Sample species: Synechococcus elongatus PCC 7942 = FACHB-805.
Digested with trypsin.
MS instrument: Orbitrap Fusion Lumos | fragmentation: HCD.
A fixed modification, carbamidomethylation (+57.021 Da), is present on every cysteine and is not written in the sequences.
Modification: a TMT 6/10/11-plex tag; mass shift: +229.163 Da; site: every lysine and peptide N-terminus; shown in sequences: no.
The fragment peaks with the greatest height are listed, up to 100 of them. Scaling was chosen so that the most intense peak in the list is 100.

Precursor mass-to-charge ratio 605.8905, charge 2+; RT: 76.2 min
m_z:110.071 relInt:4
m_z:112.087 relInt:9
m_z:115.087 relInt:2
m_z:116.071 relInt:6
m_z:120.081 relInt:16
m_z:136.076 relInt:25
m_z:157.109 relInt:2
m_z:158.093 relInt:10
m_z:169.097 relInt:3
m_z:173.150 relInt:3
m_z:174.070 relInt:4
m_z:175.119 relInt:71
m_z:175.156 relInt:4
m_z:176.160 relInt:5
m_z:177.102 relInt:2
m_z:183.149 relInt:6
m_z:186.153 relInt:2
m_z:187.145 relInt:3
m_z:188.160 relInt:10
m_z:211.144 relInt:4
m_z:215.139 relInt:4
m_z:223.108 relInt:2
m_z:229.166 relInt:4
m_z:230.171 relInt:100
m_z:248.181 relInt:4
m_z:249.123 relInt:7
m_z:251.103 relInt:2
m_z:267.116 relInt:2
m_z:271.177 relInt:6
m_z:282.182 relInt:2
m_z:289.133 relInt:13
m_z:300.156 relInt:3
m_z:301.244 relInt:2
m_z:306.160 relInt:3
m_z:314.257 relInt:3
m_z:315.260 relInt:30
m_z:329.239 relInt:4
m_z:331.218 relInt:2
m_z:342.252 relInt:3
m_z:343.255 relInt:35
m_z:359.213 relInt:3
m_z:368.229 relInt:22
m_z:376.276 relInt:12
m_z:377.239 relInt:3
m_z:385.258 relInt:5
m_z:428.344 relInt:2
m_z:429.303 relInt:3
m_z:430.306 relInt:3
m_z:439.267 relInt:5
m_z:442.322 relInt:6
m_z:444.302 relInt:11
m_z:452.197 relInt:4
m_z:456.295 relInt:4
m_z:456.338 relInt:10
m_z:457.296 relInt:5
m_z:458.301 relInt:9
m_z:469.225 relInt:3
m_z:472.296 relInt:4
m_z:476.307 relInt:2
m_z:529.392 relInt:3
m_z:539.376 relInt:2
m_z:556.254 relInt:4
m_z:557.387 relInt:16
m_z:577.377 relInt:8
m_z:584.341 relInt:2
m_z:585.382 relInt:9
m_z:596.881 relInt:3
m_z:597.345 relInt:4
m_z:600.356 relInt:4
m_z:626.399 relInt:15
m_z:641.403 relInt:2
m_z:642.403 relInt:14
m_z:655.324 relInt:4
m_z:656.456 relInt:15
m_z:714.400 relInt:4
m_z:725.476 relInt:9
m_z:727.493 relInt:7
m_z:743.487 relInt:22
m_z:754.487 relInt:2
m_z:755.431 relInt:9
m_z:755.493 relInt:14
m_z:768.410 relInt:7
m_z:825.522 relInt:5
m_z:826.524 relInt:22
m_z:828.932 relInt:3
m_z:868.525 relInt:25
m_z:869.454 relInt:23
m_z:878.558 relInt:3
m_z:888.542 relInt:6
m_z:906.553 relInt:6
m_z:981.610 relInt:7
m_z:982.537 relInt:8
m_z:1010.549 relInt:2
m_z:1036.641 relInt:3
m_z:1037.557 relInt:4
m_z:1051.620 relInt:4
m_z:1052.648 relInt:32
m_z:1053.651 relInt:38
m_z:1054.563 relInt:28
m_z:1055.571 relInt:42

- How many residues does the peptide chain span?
  Length: 9 residues.

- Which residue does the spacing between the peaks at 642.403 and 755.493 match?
  The gap equals 113.090 and corresponds to leucine or isoleucine (L/I), which has a residue mass of 113.084.

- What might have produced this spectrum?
  IIEGIAPLR
Est. probability: 99%
Other contenders: n/a

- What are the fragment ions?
  imm. R-17 112.087
y_1-18 157.109
y_1-17 158.093
y_1 175.119
tag ion 230.171
y_2-17 271.177
int. IAP 282.182
int. IEG 300.156
a_1 315.260
b_1 343.255
y_3-17 368.229
y_3 385.258
a_2 428.344
y_4-17 439.267
y_4 456.295
b_2 456.338
a_3 557.387
b_3 585.382
p-18(2+) 596.881
y_6 626.399
b_4 642.403
a_5 727.493
b_5 755.493
b_6 826.524
y_8 868.525
Likely co-fragmented peptide: ITIVSYMR (2+), giving y_2 306.160, b_2 444.302, y_3 469.225, y_4 556.254, y_5 655.324, b_4 656.456, b_5 743.487, y_6 768.410, y_7 869.454, b_6 906.553